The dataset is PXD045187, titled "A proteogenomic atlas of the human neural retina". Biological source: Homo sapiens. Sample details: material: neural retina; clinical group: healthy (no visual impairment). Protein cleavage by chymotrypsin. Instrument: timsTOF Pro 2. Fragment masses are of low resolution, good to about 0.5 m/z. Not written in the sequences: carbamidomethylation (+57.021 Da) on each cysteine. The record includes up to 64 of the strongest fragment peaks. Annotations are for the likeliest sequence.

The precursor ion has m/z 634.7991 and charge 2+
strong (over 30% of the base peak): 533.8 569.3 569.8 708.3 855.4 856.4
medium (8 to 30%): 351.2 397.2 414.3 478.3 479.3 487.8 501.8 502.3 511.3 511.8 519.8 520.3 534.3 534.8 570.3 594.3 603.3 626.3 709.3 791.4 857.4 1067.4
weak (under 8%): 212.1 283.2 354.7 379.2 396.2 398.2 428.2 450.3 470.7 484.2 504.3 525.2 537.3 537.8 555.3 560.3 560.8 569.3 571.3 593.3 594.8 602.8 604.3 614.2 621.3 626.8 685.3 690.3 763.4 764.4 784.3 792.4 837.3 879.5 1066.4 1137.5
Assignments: y4+ at 414.3, y7+ +DDM[+15.9949] at 791.4, b4+ at 379.2, b5+ +V at 478.3, b6+ +D at 593.3, b7+ +D at 708.3, b8+ +M[+15.9949] at 855.4, b10+ +PN at 1066.4, b10++ at 533.8, b11+ +A at 1137.5, b11++ at 569.3, y4-H2O+ at 396.2, y4-NH3+ at 397.2, b7-H2O+ at 690.3, b8-H2O+ at 837.3, a4+ at 351.2, a5+ at 450.3, y4-NH3+ iso1 at 398.2, b7+ iso1 at 709.3, y7+ iso1 at 792.4, b8+ iso1 at 856.4
Candidate sequences:
1. AVAHVDDM[+15.9949]PNAL, 0.99
PTMs: oxidation on M8
Chemical formula: C53H85N15O19S
Monoisotopic mass: 1267.5867 Da
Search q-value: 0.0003
Organism: Homo sapiens
Precursor neutral mass: 1267.584 Da